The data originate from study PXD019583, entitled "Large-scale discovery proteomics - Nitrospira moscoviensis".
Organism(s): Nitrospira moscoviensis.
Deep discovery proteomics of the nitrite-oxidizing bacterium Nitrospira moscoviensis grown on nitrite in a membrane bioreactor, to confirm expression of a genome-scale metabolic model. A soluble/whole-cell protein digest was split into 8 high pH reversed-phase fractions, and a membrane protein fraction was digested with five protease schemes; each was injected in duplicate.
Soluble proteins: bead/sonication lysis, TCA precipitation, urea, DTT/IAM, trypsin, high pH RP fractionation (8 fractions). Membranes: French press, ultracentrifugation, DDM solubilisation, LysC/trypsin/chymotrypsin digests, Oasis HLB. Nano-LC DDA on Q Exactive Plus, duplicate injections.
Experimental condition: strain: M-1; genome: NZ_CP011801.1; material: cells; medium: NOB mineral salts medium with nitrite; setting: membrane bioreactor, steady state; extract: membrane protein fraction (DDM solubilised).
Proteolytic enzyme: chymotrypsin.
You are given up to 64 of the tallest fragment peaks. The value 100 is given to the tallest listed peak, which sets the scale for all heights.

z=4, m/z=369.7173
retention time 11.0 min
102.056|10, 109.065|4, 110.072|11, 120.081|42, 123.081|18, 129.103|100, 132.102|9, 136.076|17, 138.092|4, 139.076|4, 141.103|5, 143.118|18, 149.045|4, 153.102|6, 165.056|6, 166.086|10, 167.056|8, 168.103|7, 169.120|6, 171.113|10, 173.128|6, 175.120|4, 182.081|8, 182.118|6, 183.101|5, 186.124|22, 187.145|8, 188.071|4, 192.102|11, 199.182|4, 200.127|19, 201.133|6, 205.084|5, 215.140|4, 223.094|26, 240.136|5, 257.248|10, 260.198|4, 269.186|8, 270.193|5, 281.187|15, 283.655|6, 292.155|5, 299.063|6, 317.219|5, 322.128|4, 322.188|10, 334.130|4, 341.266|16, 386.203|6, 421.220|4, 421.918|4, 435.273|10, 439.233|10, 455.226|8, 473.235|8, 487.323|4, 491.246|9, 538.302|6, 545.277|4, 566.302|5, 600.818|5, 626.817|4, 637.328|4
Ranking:
  KSTSSIEGAKAVGKL (prob. 0.90)
Elemental formula: C63H114N18O22; Monoisotopic mass: 1474.8355 Da; Precursor mass error: +3.1 ppm; Share of listed intensity explained: 9%; Cleavages seen: 5 of 14; Protein match: Large ribosomal subunit protein uL18 (rplR, A0A0K2G9N2); Position in protein: 67-81; Neutral mass: 1474.840 Da; Order not shown by the fragments: K1-S5, I6-K10, A11-V12
Ions assigned:
| m/z | ion |
|---|---|
| 102.056 | imm. E |
| 132.102 | y1 |
| 260.198 | y2 |
| 317.219 | y3 |
| 386.203 | b4-H2O |
| 473.235 | b5-H2O |
| 487.323 | y5 |
| 491.246 | b5 |